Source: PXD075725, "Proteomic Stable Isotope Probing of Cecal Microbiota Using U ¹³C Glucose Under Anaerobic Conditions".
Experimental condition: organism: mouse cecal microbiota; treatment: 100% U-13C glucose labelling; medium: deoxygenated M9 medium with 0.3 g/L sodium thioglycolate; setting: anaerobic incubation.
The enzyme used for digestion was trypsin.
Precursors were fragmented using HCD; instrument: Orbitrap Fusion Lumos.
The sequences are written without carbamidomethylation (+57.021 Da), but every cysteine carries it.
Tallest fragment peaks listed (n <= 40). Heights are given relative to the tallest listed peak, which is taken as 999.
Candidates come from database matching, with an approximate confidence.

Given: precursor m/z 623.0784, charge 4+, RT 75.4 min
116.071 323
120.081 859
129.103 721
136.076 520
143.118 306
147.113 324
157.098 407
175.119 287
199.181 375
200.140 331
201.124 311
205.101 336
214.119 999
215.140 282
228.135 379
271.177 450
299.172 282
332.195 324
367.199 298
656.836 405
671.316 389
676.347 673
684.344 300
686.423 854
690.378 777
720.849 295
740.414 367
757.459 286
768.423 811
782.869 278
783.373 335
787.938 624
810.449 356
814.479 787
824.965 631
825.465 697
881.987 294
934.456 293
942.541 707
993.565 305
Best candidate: FKELDETALLQFVTEHEIGAAK (confidence 60%)
Observed mass: 2488.284 Da
Annotated peaks:
116.071 323 ?
120.081 859 imm(F)
129.103 721 y1-H2O
136.076 520 ?
143.118 306 ?
147.113 324 y1
157.098 407 ?
175.119 287 ?
199.181 375 ?
200.140 331 y2-H2O
201.124 311 y2-NH3
205.101 336 ?
214.119 999 ?
215.140 282 ?
228.135 379 ?
271.177 450 y3-H2O
299.172 282 ?
332.195 324 ?
367.199 298 ?
656.836 405 y12-NH3 2+
671.316 389 ?
676.347 673 ?
684.344 300 ?
686.423 854 ?
690.378 777 ?
720.849 295 ?
740.414 367 ?
757.459 286 ?
768.423 811 ?
782.869 278 ?
783.373 335 ?
787.938 624 ?
810.449 356 ?
814.479 787 ?
824.965 631 ?
825.465 697 ?
881.987 294 ?
934.456 293 b8
942.541 707 ?
993.565 305 ?